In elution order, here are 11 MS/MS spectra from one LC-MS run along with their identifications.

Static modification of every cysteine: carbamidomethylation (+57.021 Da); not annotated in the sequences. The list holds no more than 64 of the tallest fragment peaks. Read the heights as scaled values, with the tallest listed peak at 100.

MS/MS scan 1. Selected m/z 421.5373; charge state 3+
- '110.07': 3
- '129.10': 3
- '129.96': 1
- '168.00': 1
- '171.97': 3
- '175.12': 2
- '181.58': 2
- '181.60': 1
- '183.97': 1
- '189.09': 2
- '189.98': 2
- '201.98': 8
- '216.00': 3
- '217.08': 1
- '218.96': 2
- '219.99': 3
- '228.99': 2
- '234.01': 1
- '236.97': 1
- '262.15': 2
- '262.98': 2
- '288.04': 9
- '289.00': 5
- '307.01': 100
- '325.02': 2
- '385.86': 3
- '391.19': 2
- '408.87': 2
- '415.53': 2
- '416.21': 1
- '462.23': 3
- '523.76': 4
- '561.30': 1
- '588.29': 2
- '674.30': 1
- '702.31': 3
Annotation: 175.12 y(1) +R; 262.15 y(2) +S; 391.19 y(3) +E; 462.23 y(4) +A; 561.30 y(5) +V; 523.76 y(9)^2; 588.29 y(10)^2 +E; 217.08 b(2) +SE; 702.31 b(6); 189.09 a(2); 415.53 precursor-H2O^3
Peptide call: SEERAEVAESR (confidence 90%)

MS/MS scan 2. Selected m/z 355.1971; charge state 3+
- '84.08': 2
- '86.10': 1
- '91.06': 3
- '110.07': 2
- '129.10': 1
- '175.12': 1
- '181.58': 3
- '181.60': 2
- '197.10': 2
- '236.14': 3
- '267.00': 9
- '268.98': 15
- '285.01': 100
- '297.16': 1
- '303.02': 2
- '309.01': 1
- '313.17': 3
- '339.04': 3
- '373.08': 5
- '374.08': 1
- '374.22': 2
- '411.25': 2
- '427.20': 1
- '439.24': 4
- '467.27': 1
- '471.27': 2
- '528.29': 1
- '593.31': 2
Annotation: 175.12 y(1) +R; 374.22 y(4) +AGA; 471.27 y(5) +P; 236.14 y(5)^2; 528.29 y(6) +G; 313.17 y(7)^2 +P; 439.24 b(5); 593.31 b(7) +PG; 297.16 b(7)^2; 197.10 b(2)-NH3; 411.25 a(5)
Peptide call: GRPGAPGPAGAR (confidence 90%)
Protein: Collagen alpha-1(I) chain (COL1A1, P02452); Residues: 311-322

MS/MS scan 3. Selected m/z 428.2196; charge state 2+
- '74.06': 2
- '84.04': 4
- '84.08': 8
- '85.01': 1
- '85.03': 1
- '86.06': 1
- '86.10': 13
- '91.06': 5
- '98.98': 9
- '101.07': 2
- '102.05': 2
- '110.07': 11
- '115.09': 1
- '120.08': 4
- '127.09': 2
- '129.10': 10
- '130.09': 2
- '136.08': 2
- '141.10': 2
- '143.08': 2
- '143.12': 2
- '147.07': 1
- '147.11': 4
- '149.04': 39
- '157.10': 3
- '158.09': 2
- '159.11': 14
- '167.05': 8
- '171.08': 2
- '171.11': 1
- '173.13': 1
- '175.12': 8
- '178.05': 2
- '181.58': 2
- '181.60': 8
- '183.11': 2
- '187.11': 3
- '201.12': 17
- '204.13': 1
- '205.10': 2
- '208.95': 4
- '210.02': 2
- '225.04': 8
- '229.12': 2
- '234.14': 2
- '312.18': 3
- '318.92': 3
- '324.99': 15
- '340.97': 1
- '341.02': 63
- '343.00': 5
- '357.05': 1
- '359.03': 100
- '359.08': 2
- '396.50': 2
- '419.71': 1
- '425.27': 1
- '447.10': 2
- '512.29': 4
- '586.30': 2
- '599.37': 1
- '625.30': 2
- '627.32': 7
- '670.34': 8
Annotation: 175.12 y(1) +R; 312.18 y(2) +H; 425.27 y(3) +L; 512.29 y(4) +S; 627.32 y(5) +D; 229.12 b(2) +DL; 158.09 y(1)-NH3; 201.12 a(2); 419.71 precursor-NH3^2; 86.10 imm. L/I; 110.07 imm. H
Peptide call: DLDSLHR (confidence 98%)
Protein: Thioredoxin domain-containing protein 5 (TXNDC5, Q8NBS9); Residues: 416-422

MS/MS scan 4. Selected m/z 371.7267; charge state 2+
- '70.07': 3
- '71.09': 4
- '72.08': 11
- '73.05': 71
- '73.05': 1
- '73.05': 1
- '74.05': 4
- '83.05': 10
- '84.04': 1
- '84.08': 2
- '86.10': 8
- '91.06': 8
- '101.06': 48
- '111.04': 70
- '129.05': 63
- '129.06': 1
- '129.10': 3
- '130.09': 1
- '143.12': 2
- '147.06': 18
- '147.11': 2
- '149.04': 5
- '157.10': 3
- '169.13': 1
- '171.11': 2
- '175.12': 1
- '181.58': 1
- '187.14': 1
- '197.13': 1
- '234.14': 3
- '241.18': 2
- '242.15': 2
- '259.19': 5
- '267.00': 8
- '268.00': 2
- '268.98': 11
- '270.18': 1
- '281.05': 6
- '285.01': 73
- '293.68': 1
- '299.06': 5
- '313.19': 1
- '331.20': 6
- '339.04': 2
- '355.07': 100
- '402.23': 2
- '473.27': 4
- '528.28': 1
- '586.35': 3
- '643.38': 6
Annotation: 147.11 y(1) +K; 234.14 y(2) +S; 331.20 y(3) +P; 402.23 y(4) +A; 473.27 y(5) +A; 586.35 y(6) +L; 293.68 y(6)^2; 643.38 y(7) +G; 157.10 b(2) +VG; 270.18 b(3) +L; 130.09 y(1)-NH3; 313.19 y(3)-H2O; 129.10 a(2); 70.07 imm. P; 72.08 imm. V; 84.08 imm. K-NH3; 86.10 imm. L/I
Peptide call: VGLAAPSK (confidence 90%)
Protein: Periaxin (PRX, Q9BXM0); Residues: 1381-1388

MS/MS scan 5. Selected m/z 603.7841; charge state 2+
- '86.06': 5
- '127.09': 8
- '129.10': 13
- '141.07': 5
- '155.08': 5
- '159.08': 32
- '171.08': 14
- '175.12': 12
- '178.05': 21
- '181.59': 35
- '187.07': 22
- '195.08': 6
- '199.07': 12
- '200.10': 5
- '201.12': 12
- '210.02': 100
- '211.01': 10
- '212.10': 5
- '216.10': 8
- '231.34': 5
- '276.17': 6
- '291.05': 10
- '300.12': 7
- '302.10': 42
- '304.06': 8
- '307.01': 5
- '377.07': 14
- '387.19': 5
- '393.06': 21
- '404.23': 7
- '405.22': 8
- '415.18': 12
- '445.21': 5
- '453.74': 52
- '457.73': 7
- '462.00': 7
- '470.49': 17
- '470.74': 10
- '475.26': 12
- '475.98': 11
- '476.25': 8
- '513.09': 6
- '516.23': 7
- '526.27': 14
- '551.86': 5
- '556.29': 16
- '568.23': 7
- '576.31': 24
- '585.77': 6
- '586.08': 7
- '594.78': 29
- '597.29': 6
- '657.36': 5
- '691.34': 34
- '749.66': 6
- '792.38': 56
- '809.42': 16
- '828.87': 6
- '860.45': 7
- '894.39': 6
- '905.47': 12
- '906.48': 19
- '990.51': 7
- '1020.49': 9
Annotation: 175.12 y(1) +R; 276.17 y(2) +T; 404.23 y(3) +Q; 475.26 y(4) +A; 576.31 y(5) +T; 691.34 y(6) +D; 792.38 y(7) +T; 905.47 y(8) +L; 1020.49 y(9) +D; 187.07 b(2) +DA; 302.10 b(3) +D; 415.18 b(4) +L; 516.23 b(5) +T; 159.08 a(2); 387.19 a(4); 594.78 precursor-H2O^2
Peptide call: DADLTDTAQTR (confidence 99%)
Protein: GDP-L-fucose synthase (GFUS, Q13630); Residues: 45-55

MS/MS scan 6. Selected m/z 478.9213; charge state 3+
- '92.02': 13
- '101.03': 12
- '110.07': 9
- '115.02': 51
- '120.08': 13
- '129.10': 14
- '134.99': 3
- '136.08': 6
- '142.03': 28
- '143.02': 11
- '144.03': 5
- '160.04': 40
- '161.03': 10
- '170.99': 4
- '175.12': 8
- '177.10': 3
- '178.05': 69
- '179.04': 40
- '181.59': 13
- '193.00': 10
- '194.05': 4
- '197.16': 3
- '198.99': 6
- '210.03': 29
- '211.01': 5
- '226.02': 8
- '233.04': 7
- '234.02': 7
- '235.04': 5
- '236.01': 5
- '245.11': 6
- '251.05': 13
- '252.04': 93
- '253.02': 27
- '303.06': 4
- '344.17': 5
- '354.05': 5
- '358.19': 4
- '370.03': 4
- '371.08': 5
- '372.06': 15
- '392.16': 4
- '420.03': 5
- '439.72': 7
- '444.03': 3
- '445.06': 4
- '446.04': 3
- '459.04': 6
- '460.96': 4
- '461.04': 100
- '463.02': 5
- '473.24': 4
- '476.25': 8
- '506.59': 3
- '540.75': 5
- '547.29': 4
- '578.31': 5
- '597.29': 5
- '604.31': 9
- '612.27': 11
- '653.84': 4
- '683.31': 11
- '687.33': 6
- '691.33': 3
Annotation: 175.12 y(1) +R; 578.31 y(4) +QQF; 358.19 y(5)^2 +H; 439.72 y(6)^2 +Y; 540.75 y(8)^2 +SD; 597.29 y(9)^2 +I; 653.84 y(10)^2 +I; 473.24 precursor-NH3^3; 110.07 imm. H; 120.08 imm. F; 136.08 imm. Y
Peptide call: KIISDYHQQFR (confidence 90%)
Protein: Apolipoprotein B-100 (APOB, P04114); Residues: 4486-4496

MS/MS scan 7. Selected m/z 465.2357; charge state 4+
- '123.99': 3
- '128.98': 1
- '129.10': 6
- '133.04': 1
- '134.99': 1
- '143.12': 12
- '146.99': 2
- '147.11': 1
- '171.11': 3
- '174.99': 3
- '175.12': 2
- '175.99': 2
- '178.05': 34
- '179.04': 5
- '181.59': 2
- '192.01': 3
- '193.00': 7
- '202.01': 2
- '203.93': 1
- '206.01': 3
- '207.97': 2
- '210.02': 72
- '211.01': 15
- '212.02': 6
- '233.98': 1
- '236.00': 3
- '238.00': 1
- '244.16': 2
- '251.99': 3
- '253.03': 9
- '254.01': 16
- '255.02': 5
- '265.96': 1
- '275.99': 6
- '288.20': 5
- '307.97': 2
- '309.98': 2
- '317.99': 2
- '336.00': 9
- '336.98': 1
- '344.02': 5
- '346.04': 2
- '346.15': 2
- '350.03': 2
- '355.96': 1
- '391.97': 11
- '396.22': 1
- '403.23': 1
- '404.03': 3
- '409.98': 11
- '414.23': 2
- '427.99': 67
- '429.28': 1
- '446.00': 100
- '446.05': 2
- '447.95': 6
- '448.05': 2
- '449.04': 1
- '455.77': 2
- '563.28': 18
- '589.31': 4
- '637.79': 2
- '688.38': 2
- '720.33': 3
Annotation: 147.11 y(1) +K; 244.16 y(2) +P; 429.28 y(4) +GK; 589.31 y(5) +C; 688.38 y(6) +V; 637.79 y(11)^2; 563.28 y(15)^3; 171.11 b(2) +AV; 129.10 y(1)-H2O; 143.12 a(2); 133.04 imm. C(cam)
Peptide call: AVGDKLPECEAVCGKPK (confidence 90%)

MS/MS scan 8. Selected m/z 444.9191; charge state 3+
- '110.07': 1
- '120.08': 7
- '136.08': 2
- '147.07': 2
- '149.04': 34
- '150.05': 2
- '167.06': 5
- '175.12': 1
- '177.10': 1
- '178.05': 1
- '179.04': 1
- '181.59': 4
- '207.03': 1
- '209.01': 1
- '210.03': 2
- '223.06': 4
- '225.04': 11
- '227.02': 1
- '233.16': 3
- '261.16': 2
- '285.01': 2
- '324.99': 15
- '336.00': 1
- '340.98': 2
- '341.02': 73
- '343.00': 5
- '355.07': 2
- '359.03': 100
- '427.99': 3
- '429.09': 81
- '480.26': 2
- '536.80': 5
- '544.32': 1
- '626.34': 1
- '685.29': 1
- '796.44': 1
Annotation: 175.12 y(1) +R; 626.34 y(5); 796.44 y(7) +GL; 480.26 y(8)^2 +Y; 536.80 y(9)^2 +L; 261.16 b(2) +FL; 233.16 a(2); 110.07 imm. H; 120.08 imm. F; 136.08 imm. Y
Peptide call: FLLYGLHEGKR (confidence 90%)

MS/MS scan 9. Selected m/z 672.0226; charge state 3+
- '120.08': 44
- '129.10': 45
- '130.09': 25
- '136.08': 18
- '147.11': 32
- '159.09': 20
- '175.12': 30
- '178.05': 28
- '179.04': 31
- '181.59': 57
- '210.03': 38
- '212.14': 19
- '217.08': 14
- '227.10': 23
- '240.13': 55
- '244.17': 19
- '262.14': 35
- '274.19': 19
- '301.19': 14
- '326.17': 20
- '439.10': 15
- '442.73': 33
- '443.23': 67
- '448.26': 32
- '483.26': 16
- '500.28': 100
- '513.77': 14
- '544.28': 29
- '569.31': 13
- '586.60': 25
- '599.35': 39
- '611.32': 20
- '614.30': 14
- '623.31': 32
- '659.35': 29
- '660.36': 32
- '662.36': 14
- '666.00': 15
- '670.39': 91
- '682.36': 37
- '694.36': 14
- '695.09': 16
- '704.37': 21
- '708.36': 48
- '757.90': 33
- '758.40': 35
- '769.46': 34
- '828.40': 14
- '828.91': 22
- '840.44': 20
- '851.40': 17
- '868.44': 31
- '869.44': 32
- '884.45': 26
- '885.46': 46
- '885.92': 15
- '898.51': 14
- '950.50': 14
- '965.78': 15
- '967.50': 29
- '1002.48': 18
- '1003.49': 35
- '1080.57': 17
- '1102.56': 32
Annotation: 175.12 y(1) +R; 274.19 y(2) +V; 500.28 y(4) +PE; 599.35 y(5) +V; 670.39 y(6) +A; 769.46 y(7) +V; 704.37 b(6); 623.31 b(11)^2; 708.36 b(13)^2 +VA; 757.90 b(14)^2 +V; 483.26 y(4)-NH3; 614.30 b(11)-H2O^2; 326.17 int PEV; 758.40 b(14)^2 13C
Peptide call: VSEM(+15.99)KLPEVSEVAVPEVR (confidence 90%)
Protein: Periaxin (PRX, Q9BXM0); Residues: 551-568

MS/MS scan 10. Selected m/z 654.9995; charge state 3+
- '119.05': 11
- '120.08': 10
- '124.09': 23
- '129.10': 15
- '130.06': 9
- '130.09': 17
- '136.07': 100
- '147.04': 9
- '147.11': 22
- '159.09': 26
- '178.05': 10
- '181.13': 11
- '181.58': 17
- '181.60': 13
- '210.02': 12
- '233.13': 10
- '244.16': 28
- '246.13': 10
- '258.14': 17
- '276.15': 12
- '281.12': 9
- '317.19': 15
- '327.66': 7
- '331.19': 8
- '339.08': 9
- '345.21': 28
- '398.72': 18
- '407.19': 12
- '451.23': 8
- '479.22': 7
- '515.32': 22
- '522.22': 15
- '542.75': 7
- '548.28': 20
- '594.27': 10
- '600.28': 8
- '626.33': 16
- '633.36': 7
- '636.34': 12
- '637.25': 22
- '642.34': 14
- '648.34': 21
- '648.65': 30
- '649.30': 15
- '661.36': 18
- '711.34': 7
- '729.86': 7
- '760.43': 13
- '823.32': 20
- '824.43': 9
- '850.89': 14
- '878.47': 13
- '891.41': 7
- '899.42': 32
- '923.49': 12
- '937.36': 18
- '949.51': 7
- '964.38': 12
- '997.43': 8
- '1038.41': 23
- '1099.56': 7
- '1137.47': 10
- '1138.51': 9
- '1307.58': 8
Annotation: 147.11 y(1) +K; 633.36 y(6); 317.19 y(6)^2; 398.72 y(7)^2 +Y; 258.14 b(3) +AVS; 997.43 b(10); 729.86 b(14)^2; 129.10 y(1)-H2O; 130.09 y(1)-NH3; 949.51 y(9)-NH3; 120.08 imm. F; 136.07 imm. Y
Peptide call: AVSYHASGHSVAYKPGGFK (confidence 90%)
Protein: Claudin-18 (CLDN18, P56856); Residues: 208-226
Likely interfering peptide: YPIEHGIITNWDDMEK, charge 3, m/z 654.31; its peaks: 276.15 y(2); 407.19 y(3); 522.22 y(4); 637.25 y(5); 823.32 y(6); 923.49 b(8); 937.36 y(7); 1038.41 y(8)

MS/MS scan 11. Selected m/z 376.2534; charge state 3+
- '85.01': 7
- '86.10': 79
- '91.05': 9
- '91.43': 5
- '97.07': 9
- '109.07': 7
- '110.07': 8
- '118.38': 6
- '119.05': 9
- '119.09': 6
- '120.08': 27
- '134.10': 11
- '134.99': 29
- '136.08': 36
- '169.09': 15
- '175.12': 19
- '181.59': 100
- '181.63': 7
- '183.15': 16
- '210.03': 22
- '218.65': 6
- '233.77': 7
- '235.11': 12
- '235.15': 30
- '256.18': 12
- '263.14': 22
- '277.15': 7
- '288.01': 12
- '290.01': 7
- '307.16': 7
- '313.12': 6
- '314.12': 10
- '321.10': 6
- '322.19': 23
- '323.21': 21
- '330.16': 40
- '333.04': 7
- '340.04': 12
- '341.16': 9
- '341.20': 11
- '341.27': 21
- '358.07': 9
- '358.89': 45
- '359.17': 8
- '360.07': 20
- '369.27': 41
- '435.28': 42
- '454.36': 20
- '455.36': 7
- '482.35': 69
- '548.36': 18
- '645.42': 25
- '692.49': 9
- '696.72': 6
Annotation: 175.12 y(1) +R; 322.19 y(2) +F; 435.28 y(3) +I; 548.36 y(4) +L; 645.42 y(5) +P; 323.21 y(5)^2; 256.18 b(2) +RV; 369.27 b(3) +L; 482.35 b(4) +L; 692.49 b(6) +PL; 341.27 a(3); 454.36 a(4); 86.10 imm. L/I; 120.08 imm. F
Peptide call: RVLLPLIFR (confidence 99%)
Protein: Band 3 anion transport protein (SLC4A1, P02730); Residues: 871-879

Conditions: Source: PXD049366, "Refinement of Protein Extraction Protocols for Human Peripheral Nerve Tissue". The sample analysed here came from Homo sapiens. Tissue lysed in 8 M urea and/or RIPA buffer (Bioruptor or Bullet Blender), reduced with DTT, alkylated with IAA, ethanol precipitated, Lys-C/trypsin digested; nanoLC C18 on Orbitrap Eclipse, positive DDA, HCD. Recorded for this sample: material: sural nerve tissue, fresh frozen; extract: RIPA buffer then 8 M urea, Bullet Blender; dose: 600 µg tissue. Enzyme: trypsin. Run on Orbitrap Eclipse, fragmented with HCD.